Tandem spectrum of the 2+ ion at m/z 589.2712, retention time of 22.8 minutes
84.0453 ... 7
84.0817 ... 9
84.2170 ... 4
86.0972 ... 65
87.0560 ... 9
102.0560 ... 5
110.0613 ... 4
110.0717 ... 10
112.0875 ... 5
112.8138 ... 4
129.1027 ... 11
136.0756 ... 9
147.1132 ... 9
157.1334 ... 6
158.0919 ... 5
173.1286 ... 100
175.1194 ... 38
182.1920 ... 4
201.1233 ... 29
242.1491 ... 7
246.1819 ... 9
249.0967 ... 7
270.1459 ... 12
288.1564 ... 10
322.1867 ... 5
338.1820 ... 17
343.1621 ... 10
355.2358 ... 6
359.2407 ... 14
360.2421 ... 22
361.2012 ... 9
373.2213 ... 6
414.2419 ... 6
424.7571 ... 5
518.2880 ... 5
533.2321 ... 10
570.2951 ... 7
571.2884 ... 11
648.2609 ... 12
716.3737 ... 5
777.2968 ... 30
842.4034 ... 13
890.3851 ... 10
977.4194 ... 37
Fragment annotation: 175.1194: y1, 533.2321: y4, 648.2609: y5, 777.2968: y6, 890.3851: y7, 977.4194: y8, 201.1233: b2, 288.1564: b3, 158.0919: y1-NH3, 270.1459: b3-H2O, 173.1286: a2, 84.0453: imm(E-H2O), 86.0972: imm(L/I), 87.0560: imm(N), 102.0560: imm(E), 112.0875: imm(R-NH3)
Sequence: SLSLEDENDR (very strong)
PTMs: none
Monoisotopic mass: 1176.5259 Da
Mass error: +1.7 ppm
Matched intensity: 62%

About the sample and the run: Protease: trypsin. Fragmentation type: HCD.